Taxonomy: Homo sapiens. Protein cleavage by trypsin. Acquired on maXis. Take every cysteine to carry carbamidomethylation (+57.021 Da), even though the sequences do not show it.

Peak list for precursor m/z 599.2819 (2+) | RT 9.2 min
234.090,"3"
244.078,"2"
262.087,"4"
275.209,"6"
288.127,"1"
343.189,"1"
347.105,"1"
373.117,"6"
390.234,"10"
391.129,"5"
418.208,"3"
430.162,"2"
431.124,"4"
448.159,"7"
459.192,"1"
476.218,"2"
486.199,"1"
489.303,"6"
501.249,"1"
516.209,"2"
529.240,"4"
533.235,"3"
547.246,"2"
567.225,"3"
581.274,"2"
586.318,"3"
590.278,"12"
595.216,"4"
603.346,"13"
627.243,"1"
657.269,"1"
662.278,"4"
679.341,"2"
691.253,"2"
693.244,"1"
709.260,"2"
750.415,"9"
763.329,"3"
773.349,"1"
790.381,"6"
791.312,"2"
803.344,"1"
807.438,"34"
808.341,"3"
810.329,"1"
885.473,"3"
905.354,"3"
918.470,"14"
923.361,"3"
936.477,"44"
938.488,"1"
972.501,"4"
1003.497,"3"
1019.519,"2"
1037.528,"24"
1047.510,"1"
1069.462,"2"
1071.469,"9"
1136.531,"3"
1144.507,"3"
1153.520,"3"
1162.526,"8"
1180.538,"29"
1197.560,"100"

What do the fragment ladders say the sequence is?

A neutral mass of 1196.549 Da follows from the precursor at m/z 599.2819 with charge 2+.

Reading the y ions from the C-terminus, with water plus a proton (19.018) as the start:
y2 275.209: +256.191 = a gap consistent with K + K
y3 390.234: +115.025 = D
y4 489.303: +99.069 = V
y5 603.346: +114.043 = N
y6 750.415: +147.069 = F
y7 807.438: +57.023 = G
y8 936.477: +129.039 = E
y9 1037.528: +101.051 = T
From the final y ion to the whole peptide (MH+): 160.03 = C(+57.02)

The b series is read from the N-terminus and starts from a proton (1.007):
b2 262.087: +261.080 = a gap that fits C(+57.02) + T, or M(+15.99) + N (order open)
b3 391.129: +129.042 = E
b5 595.216: +204.087 = a gap that fits F + G (order open)
b6 709.260: +114.044 = N
b7 808.341: +99.081 = V
b8 923.361: +115.020 = D
MH+ - H2O - last b ion: 256.18 = a gap consistent with K + K

From these steps alone: CTEGFNVD<gap 256.191>.

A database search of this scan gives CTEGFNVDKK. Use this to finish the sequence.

256.191: KK, 256.190 by calculation
The whole peptide comes to 1196.550 Da, against 1196.549 measured.

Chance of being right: 99%
Fragment ions:
| m/z | ion |
|---|---|
| 234.090 | a2 |
| 244.078 | b2-H2O |
| 262.087 | b2 |
| 275.209 | y2 |
| 373.117 | b3-H2O |
| 390.234 | y3 |
| 391.129 | b3 |
| 418.208 | int. GFNV |
| 476.218 | int. FNVD |
| 489.303 | y4 |
| 567.225 | a5 |
| 586.318 | y5-NH3 |
| 590.278 | precursor-H2O++ |
| 595.216 | b5 |
| 603.346 | y5 |
| 691.253 | b6-H2O |
| 709.260 | b6 |
| 750.415 | y6 |
| 791.312 | b7-NH3 |
| 807.438 | y7 |
| 808.341 | b7 |
| 905.354 | b8-H2O |
| 918.470 | y8-H2O |
| 923.361 | b8 |
| 936.477 | y8 |
| 1019.519 | y9-H2O |
| 1037.528 | y9 |
| 1197.560 | precursor |